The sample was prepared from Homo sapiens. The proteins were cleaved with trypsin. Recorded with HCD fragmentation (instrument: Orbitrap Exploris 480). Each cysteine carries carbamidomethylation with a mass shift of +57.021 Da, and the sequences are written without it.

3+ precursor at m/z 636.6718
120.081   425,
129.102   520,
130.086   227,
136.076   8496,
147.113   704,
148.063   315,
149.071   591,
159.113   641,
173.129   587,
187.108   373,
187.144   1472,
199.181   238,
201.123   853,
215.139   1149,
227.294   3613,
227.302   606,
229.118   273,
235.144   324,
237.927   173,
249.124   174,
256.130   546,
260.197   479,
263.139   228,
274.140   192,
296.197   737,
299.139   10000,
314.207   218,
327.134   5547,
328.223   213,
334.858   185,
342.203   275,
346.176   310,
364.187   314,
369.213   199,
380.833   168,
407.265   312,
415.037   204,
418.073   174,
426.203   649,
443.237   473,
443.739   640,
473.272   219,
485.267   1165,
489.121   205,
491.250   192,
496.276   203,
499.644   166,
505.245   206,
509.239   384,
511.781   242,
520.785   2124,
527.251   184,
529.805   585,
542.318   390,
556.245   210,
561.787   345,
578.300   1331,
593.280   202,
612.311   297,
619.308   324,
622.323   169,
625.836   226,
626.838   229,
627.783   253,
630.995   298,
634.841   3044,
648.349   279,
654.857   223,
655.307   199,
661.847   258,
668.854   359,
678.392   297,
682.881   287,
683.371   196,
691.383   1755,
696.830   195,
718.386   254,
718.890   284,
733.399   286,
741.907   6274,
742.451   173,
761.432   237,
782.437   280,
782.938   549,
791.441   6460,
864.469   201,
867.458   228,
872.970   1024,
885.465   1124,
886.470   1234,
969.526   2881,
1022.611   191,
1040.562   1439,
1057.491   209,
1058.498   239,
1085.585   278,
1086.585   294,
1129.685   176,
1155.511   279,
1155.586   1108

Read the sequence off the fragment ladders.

The precursor, m/z 636.6718 with charge state 3+, has neutral mass 1906.994 Da.

y series, C-terminal end first, starting from the mass of water plus a proton (19.018):
y1 147.113: +128.095 = K
y2 260.197: +113.084 = L/I
y3 407.265: +147.068 = F
y5 678.392: +271.127 = a gap, perhaps D + R
y 969.526: +291.134 = a gap, perhaps Q + Y
y 1040.562: +71.036 = A
y 1155.586: +115.024 = D
From the last y ion up to MH+: 752.41 = residues left unassigned

b ladder (N-terminus first), start = proton (1.007):
b2 327.134: +326.127 = a mass that would fit Y + Y
b3 426.203: +99.069 = V
b4 527.251: +101.048 = T

Joining the ladders at b 527.251 and y 1155.586: 226.17 = a mass that would fit L/I + L/I

The steps fix <gap 326.127>VT<gap 226.17>DA<gap 291.134><gap 271.127>FLK, where a mass stands for residues that they leave open. Any L could be I.

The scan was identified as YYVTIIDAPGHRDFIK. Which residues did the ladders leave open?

YY accounts for the 326.127 gap (calc. 326.127).
II accounts for the 226.17 gap (calc. 226.168).
PGH accounts for the 291.134 gap (calc. 291.133).
RD accounts for the 271.127 gap (calc. 271.128).
Total: 1906.994 Da calculated, 1906.994 Da from the precursor.

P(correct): 0.99
Peak annotations: y1 147.113, y2 260.197, y3 407.265, y5 678.392, y8 969.526, y8 2+ 485.267, y9 1040.562, y9 2+ 520.785, y10 1155.586, y10 2+ 578.300, y11 2+ 634.841, y12 2+ 691.383, y13 2+ 741.907, y14 2+ 791.441, y15 2+ 872.970, b2 327.134, b3 426.203, b4 527.251, y1-H2O 129.102, y1-NH3 130.086, y9-H2O 2+ 511.781, y11-H2O 2+ 625.836, y13-NH3 2+ 733.399, y14-H2O 2+ 782.437, b4-H2O 509.239, b5-H2O 622.323, a2 299.139, parent-NH3 3+ 630.995, internal-VT-CO 173.129, internal-TI-CO 187.144, internal-VT 201.123, internal-TI 215.139, internal-ID 229.118, internal-YV-CO 235.144, internal-YV 263.139, internal-VTI-H2O 296.197, internal-VTI 314.207, internal-TII 328.223, internal-IID 342.203, internal-YVT-H2O 346.176, internal-YVT 364.187, Imm-F 120.081, Imm-Y 136.076
Probable second peptide in the scan: SVSLPSLDPASAK/2 at m/z 636.35, with b2 187.108, b3 274.140, y5 473.272, y9 885.465, y11 1085.585